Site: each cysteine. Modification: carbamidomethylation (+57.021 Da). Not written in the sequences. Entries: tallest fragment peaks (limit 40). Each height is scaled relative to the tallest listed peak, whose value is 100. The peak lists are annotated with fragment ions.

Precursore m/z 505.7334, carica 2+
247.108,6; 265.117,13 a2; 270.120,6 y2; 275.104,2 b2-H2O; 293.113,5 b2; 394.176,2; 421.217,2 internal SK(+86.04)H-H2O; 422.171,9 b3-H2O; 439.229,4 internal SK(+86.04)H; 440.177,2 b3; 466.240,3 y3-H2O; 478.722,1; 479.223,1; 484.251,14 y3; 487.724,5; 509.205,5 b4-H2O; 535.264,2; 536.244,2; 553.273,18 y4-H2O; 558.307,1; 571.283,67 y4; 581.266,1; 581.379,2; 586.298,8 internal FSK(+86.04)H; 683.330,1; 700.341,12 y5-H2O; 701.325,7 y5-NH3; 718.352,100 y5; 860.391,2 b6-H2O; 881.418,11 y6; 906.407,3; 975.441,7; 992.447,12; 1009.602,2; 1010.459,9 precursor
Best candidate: EYFSK(+86.04)HN, 90%
Modifications: hydroxyisobutyrylation on K5
Molecular formula: C46H63N11O15
Calculated monoisotopic mass: 1009.4505 Da
Error: +1.7 ppm
Cleavages seen: 5 of 6
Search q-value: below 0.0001
Protein match: Peroxiredoxin-2 (Prdx2, Q61171)
Residues: 192-198
Species: Mus musculus
Observed mass: 1009.452 Da

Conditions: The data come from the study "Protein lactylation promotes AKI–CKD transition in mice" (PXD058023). The sample was obtained from Mus musculus. Recorded for this sample: material: kidney. Peptides were generated by digestion with trypsin. The instrument used was timsTOF Pro. Fragment m/z values are singly charged equivalents where a charge could be assigned, and as recorded otherwise.